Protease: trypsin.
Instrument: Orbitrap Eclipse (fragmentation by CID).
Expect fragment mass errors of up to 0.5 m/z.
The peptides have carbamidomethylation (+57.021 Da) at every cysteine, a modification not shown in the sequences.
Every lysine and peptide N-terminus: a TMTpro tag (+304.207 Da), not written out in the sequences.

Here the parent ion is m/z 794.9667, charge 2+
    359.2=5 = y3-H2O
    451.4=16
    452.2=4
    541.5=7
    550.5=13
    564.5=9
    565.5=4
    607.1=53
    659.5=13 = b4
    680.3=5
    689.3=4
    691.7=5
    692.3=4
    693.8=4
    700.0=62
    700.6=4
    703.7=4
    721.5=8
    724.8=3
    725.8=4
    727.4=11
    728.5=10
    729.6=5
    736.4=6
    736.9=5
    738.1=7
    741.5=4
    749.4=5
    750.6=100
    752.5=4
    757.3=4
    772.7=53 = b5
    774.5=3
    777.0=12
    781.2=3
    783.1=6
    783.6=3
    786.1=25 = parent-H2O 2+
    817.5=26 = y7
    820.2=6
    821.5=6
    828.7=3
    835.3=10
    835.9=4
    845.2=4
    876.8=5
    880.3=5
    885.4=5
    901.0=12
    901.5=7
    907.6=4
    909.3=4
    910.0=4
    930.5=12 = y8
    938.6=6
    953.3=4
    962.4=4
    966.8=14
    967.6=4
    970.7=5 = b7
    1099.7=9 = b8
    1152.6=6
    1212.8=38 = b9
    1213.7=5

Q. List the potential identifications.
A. AGLILPTELWTA 99%

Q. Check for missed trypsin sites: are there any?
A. No missed cleavages.

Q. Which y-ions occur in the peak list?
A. y7 and y8.

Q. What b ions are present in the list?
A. b4, b5, b7, b8 and b9.